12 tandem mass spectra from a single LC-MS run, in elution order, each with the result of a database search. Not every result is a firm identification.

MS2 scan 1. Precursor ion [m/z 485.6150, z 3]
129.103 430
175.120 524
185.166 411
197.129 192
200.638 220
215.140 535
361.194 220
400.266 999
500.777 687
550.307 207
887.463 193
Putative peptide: ELLVLDEKDPKR 90%
Monoisotopic mass: 1453.8140 Da
Stretches of unproven order: E1-L3, D6-D9, P10-K11
Annotation:
y1 175.120
y3++ 200.638
a2 215.140
y3 400.266
y8++ 500.777
y9++ 550.307
y7 887.463

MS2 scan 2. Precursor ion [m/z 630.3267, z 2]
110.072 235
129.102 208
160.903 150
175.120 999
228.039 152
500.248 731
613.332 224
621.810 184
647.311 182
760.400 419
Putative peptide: RLDDIPPYDR 90%
Monoisotopic mass: 1258.6306 Da
Stretches of unproven order: R1-D4, P6-D9
Annotation:
y1 175.120
b4 500.248
b5 613.332
precursor-NH3++ 621.810
y5 647.311
y6 760.400

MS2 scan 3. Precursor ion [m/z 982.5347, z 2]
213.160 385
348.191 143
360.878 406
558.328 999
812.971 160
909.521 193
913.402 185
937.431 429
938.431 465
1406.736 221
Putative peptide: VLVENLNGSEHTIPINSK 60%
Annotation:
b2 213.160
y3 348.191
y5 558.328
y8 909.521
b13 1406.736

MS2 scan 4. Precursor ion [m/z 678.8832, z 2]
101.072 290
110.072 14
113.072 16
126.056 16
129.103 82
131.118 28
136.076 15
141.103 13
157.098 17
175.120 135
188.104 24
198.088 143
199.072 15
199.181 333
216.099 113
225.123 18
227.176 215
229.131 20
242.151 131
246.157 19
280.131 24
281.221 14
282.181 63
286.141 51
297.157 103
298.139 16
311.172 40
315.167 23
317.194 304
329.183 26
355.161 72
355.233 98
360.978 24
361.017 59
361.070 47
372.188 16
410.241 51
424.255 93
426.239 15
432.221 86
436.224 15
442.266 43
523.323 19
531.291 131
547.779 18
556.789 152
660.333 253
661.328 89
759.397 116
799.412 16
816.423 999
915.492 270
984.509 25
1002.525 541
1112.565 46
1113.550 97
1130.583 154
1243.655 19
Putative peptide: ILQSVGVEVDAAR 99%
Monoisotopic mass: 1355.7409 Da
Stretches of unproven order: none
Annotation:
imm(Q) 101.072
int(VG-CO) 129.103
int(VG) 157.098
y1 175.120
int(QS-CO) 188.104
int(QS-H2O) 198.088
a2 199.181
int(QS) 216.099
b2 227.176
y2-NH3 229.131
int(LQ) 242.151
y2 246.157
int(GVE) 286.141
int(QSV-H2O) 297.157
int(LQS-H2O) 311.172
int(QSV) 315.167
y3 317.194
int(LQS) 329.183
b3 355.233
int(QSVG) 372.188
b4-H2O 424.255
y4 432.221
b4 442.266
b5-H2O 523.323
y5 531.291
y11-H2O++ 556.789
y6 660.333
y7 759.397
y8 816.423
y9 915.492
y10-H2O 984.509
y10 1002.525
y11-H2O 1112.565
y11-NH3 1113.550
y11 1130.583

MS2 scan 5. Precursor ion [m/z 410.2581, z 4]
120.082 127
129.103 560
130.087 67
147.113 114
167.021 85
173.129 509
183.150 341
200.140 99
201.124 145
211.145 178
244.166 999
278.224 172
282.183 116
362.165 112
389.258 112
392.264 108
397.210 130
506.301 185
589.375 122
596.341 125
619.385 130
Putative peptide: KLFLSPIAKPLADPK 90%
Monoisotopic mass: 1636.9916 Da
Stretches of unproven order: K1-F3, L4-S5, P6-D13
Annotation:
imm(F) 120.082
y1-H2O 129.103
y1-NH3 130.087
y1 147.113
y2 244.166
int(PIA) 282.183
b3 389.258
int(PLAD) 397.210
b5 589.375

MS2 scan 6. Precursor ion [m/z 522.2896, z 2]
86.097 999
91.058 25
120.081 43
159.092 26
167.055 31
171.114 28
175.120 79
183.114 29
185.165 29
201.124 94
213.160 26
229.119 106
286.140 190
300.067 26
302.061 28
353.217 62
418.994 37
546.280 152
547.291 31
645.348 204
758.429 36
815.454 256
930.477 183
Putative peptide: IDGLVNWAR 99%
Monoisotopic mass: 1042.5560 Da
Stretches of unproven order: N6-A8
Annotation:
imm(L/I) 86.097
imm(W) 159.092
int(GL) 171.114
y1 175.120
int(LV-CO) 185.165
a2 201.124
int(LV) 213.160
b2 229.119
b3 286.140
y4 546.280
y5 645.348
y6 758.429
y7 815.454
y8 930.477

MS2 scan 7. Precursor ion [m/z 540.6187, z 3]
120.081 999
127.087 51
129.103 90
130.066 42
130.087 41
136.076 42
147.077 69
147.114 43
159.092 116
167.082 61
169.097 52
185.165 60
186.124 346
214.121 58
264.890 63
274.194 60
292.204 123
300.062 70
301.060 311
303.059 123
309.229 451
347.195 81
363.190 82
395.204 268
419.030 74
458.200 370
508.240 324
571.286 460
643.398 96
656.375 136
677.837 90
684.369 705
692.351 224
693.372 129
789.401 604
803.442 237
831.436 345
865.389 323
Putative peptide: ERGDLLFPSIESEK 99%
Monoisotopic mass: 1618.8203 Da
Stretches of unproven order: E1-D4, S9-E11, S12-E13
Annotation:
imm(F) 120.081
y1-H2O 129.103
y1-NH3 130.087
y1 147.114
y3 363.190
y7++ 395.204
b4 458.200
b5 571.286
a6 656.375
b6 684.369
y6 692.351
y7 789.401
a7 803.442
b7 831.436

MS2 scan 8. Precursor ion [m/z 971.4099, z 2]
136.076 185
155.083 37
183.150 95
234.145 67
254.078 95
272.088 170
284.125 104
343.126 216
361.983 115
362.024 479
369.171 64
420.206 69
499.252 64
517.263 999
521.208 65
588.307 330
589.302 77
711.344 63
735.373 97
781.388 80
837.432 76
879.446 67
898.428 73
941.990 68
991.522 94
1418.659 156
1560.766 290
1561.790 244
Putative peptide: DSSAYEDEFYFAPGESK 90%
Monoisotopic mass: 1940.7952 Da
Stretches of unproven order: D1-F9, G14-E15, S16-K17
Annotation:
imm(Y) 136.076
int(PG) 155.083
y2 234.145
b3-H2O 272.088
int(PGE) 284.125
b4-H2O 343.126
y4 420.206
y5-H2O 499.252
y5 517.263
y6 588.307
y7 735.373
y8 898.428

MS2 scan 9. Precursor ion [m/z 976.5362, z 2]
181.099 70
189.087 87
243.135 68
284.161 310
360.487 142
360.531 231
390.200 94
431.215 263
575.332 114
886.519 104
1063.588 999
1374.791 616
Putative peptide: STLEFPTIPQIHVVDQK 90%
Monoisotopic mass: 1951.0415 Da
Stretches of unproven order: S1-T2, L3-E4, P6-I8, P9-V14, D15-K17
Annotation:
b2 189.087
int(LE) 243.135
b3-H2O 284.161
y3 390.200
b4 431.215
int(PQIHV) 575.332
y9 1063.588
y12 1374.791

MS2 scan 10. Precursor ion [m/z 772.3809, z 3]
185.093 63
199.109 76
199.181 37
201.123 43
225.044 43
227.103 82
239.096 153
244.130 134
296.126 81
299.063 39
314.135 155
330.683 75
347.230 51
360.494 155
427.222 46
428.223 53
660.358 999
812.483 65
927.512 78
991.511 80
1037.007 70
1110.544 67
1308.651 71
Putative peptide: VGSPEFDKFYEDLQPSELSK 60%
Annotation:
int(SP) 185.093
int(PE-CO) 199.109
int(LS) 201.123
int(PE) 227.103
b3 244.130
int(SPE-H2O) 296.126
int(SPE) 314.135
y6++ 330.683
y3 347.230
int(PSEL) 427.222
y6 660.358

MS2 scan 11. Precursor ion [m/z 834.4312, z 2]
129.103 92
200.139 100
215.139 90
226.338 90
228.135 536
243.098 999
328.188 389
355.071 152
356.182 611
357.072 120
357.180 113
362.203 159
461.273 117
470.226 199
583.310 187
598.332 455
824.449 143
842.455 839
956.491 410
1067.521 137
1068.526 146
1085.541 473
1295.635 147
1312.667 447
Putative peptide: (ac)-AEINIENPFHVNTK 99%
Monoisotopic mass: 1666.8315 Da
Stretches of unproven order: A1-E2, P8-F9, N12-K14
Annotation:
y1-H2O 129.103
int(IN-CO) 200.139
int(IN) 228.135
b2 243.098
a3 328.188
b3 356.182
int(EIN) 357.180
y3 362.203
y4 461.273
b4 470.226
b5 583.310
y5 598.332
y7-H2O 824.449
y7 842.455
y8 956.491
y9-H2O 1067.521
y9-H2O isotope 1068.526
y9 1085.541
y11-NH3 1295.635
y11 1312.667

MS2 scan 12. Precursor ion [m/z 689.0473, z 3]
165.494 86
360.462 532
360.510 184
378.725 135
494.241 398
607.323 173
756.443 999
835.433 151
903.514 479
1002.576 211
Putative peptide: AVHDAILDDLVFPNTIVGR 90%
Monoisotopic mass: 2064.1004 Da
Stretches of unproven order: A1-A5, L7-D8, D9-L10, P13-R19
Annotation:
y7++ 378.725
b5 494.241
b6 607.323
y7 756.443
b8 835.433
y8 903.514
y9 1002.576

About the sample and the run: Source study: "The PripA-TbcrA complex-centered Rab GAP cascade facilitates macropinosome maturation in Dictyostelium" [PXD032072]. Sample origin: Dictyostelium discoideum. The study identifies the PripA-TbcrA complex acting as a Rab GAP cascade during macropinosome maturation in Dictyostelium. Proteins bound to PripA-GFP were pulled down with anti-GFP beads, separated by SDS-PAGE, and each lane was cut into three slices for LC-MS/MS. The proteins were cleaved with trypsin. Measured on Q Exactive (HCD).